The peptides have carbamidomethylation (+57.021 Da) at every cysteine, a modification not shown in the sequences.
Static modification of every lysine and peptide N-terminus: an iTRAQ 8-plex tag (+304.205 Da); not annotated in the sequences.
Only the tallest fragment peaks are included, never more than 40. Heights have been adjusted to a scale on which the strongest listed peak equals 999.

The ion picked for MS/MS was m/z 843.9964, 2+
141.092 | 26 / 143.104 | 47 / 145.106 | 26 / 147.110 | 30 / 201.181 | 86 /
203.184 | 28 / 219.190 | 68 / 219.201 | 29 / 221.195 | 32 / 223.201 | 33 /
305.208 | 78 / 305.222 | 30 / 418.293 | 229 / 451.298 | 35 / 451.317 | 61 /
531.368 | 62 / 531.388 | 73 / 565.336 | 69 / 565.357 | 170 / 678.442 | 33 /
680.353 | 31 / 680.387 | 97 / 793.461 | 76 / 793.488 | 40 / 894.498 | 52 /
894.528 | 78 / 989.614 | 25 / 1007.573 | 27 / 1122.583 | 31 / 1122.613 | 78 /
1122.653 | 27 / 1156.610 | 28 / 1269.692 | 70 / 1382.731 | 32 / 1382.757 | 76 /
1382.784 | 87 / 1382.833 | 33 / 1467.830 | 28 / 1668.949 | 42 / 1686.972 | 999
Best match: ILFDTIN[Deamidated]NK
How sure: high, 99%
Alternative assignments: none
Mods: deamidation on N7; Calculated monoisotopic mass: 1685.9813 Da; Precursor error: -1.8 ppm; Share of listed intensity explained: 63%; Bonds covered: 8 of 8; Observed mass: 1685.978 Da
Explained peaks: b1+ = 418.29; y1+ = 451.32; b2+ = 531.39; y2+ = 565.36; b3+ = 678.44; y3+ = 680.39; y4+ = 793.46; b4+ = 793.49; b5+ = 894.53; b6-H2O+ = 989.61; b7+ = 1122.65; y7+ = 1156.61; y8+ = 1269.69; p+ = 1686.97

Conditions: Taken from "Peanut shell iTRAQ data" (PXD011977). Species sampled: Arachis hypogaea. Conditions of this sample: run type: fraction series; material: shell; extract: high-pH reversed-phase peptide fraction; itraq channels: mixed treatment conditions. The proteins underwent trypsin digestion. Recorded on TripleTOF 5600.